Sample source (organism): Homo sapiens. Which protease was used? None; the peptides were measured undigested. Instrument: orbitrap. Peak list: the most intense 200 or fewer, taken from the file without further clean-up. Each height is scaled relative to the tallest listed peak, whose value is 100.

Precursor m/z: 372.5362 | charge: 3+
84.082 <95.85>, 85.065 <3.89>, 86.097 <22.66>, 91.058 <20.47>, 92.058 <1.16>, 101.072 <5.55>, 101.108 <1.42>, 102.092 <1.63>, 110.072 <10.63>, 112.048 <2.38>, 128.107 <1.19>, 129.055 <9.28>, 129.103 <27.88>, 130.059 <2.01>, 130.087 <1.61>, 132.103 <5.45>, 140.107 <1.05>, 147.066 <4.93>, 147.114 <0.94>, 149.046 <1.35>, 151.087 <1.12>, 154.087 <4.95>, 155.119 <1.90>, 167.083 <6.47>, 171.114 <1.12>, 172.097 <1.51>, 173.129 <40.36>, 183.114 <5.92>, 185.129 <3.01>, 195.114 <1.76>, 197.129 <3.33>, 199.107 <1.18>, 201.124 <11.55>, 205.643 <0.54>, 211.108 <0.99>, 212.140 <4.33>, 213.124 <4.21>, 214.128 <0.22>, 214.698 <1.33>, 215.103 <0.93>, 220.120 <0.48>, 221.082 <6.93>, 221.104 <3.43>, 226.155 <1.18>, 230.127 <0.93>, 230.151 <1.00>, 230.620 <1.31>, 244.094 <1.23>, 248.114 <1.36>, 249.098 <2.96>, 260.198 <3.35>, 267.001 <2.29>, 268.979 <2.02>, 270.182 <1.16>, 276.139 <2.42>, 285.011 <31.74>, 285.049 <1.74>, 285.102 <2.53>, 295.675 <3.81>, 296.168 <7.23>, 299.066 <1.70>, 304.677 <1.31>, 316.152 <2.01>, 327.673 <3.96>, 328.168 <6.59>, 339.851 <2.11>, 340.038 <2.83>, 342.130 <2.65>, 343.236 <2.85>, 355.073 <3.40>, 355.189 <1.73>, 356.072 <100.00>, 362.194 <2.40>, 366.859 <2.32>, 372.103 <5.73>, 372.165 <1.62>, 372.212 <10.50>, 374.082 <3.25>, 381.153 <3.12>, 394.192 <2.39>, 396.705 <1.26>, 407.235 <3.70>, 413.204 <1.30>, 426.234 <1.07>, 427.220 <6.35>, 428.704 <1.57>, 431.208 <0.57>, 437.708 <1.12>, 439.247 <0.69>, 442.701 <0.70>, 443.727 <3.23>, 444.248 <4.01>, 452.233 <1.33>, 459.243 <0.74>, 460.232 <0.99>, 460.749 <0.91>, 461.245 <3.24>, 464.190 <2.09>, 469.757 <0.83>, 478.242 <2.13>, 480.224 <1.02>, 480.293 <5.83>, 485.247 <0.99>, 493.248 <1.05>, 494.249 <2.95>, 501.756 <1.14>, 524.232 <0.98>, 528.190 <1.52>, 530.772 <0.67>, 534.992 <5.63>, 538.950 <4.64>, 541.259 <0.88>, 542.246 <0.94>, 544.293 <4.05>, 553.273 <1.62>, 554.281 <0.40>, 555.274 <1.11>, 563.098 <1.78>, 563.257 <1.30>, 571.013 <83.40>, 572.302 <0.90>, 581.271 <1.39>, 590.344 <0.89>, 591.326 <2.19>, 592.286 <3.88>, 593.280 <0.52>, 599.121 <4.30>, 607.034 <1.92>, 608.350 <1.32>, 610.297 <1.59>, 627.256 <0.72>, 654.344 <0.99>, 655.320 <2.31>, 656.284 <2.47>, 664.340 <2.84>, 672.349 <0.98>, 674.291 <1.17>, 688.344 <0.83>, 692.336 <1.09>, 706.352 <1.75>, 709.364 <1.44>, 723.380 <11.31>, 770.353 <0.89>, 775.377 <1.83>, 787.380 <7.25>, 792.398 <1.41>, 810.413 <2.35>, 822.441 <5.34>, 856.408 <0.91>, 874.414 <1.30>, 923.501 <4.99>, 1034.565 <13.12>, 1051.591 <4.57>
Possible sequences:
- KTVDQHM(ox)KL - 90%
Modifications: oxidation on M7 | Elemental formula: C47H82N14O15S | Mass error: +5.6 ppm | Matched intensity: 30% | Source protein: Transcriptional regulator QRICH1 (QRICH1, Q2TAL8) | Location: 637-645 | Measured neutral mass: 1114.587 Da | Order not shown by the fragments: none
Peak identities:
- imm(K-NH3), 84.082
- imm(L/I), 86.097
- imm(Q), 101.072
- a1, 101.108
- imm(H), 110.072
- y1, 132.103
- b2-H2O, 212.140
- b2-NH3, 213.124
- b2-NH3 M+1, 214.128
- b2, 230.151
- y2, 260.198
- y5-NH3(2+), 328.168
- y3-CH4SO, 343.236
- b6(2+), 355.189
- y6-CH4SO(2+), 362.194
- prec-NH3(3+), 366.859
- y6(2+), 394.192
- y3, 407.235
- b4-H2O, 426.234
- b4-NH3, 427.220
- b7(2+), 428.704
- y7(2+), 443.727
- b4, 444.248
- y4-CH4SO, 480.293
- y8-H2O(2+), 485.247
- y8(2+), 494.249
- y4, 544.293
- b5-NH3, 555.274
- b5, 572.302
- y5-CH4SO, 608.350
- y5-NH3, 655.320
- y5, 672.349
- b6-NH3, 692.336
- b6, 709.364
- y6-CH4SO, 723.380
- y6-NH3, 770.353
- y6, 787.380
- b7-CH4SO, 792.398
- b7, 856.408
- y8-CH4SO, 923.501